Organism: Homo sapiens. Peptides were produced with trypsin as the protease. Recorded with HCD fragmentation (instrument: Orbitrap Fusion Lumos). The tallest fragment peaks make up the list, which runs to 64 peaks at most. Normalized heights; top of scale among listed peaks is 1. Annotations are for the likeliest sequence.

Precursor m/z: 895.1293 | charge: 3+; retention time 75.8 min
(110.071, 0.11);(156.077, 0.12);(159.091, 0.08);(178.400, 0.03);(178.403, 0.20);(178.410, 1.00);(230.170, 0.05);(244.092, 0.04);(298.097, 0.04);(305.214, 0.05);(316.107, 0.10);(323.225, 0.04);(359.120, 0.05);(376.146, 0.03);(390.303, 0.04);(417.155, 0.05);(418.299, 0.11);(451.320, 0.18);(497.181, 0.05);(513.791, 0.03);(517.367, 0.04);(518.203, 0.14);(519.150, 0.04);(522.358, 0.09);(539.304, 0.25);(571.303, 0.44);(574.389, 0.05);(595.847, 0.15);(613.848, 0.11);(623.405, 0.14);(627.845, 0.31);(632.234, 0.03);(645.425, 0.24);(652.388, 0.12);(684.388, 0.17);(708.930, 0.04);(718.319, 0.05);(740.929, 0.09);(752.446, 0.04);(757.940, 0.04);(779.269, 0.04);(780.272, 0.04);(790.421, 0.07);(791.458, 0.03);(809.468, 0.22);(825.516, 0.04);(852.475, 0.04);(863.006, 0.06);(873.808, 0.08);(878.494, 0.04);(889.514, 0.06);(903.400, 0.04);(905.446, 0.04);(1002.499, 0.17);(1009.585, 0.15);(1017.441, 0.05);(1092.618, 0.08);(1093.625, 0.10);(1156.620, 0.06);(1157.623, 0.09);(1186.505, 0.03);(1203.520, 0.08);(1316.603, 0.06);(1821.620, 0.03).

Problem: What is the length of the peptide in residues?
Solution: A total of 21 residues.

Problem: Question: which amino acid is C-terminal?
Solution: H, that is, histidine.

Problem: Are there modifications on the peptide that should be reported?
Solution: Yes. To be listed: a TMTpro tag on the N-terminus, oxidation on M6 and carbamidomethylation on C20.

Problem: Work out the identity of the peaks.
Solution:
156.077: y1 +H
316.107: y2 +C(cam)
417.155: y3 +T
518.203: y4 +T
718.319: y6 +TV
903.400: y8 +NA
1017.441: y9 +N
1203.520: y10 +W
1316.603: y11 +L
418.299: b1 +(tmtpro)-I
517.367: b2 +V
574.389: b3 +G
645.425: b4 +A
889.514: b6 +PM(ox)
513.791: b7++ +H
571.303: b8++ +D
627.845: b9++ +L
684.388: b10++ +L
740.929: b11++ +L
298.097: y2-H2O
1186.505: y10-NH3
825.516: b6-CH4SO
390.303: a1
497.181: internal PM(ox)HD
110.071: Imm-H
159.091: Imm-W
305.214: whole tag

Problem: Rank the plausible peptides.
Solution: (tmtpro)-IVGAPM(ox)HDLLLWNNATVTTC(cam)H, probability 98%

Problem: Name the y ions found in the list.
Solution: y1, y2, y3, y4, y6, y8, y9, y10 and y11.